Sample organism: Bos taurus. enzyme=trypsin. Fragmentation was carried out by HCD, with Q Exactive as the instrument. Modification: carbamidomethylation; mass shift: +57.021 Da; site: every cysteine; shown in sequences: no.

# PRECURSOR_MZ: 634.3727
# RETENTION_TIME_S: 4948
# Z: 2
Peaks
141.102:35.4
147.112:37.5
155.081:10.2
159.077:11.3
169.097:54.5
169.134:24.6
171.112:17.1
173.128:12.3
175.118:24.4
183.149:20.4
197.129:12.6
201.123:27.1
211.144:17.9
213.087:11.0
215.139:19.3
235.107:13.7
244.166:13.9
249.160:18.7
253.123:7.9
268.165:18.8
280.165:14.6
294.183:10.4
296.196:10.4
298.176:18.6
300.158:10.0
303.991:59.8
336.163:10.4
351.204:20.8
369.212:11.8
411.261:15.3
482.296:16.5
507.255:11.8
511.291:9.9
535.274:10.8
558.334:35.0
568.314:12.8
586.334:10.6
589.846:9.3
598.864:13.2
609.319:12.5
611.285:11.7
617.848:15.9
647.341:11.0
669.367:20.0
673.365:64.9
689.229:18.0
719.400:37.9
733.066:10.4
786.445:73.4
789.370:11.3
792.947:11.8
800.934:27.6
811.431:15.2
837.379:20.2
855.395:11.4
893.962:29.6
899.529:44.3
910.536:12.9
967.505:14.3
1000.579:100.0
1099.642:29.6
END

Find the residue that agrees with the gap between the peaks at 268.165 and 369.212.
Between the peaks lies a gap of 101.047, matching threonine (T), for which the residue mass is 101.048.

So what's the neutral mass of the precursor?
In daltons, 1266.731, from (m/z − 1.00728) × 2.

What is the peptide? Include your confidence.
APVTLLDAAGLAR (0.99)

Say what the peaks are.
141.102: a2; 169.097: b2; 169.134: int PV-CO; 171.112: int GL; 173.128: int VT-CO; 175.118: y1; 197.129: int PV; 201.123: int VT; 215.139: int TL; 268.165: b3; 280.165: int PVT-H2O; 298.176: int PVT; 351.204: b4-H2O; 369.212: b4; 411.261: int PVTL; 482.296: b5; 558.334: y6; 589.846: y12-H2O(2+); 673.365: y7; 786.445: y8; 899.529: y9; 1000.579: y10; 1099.642: y11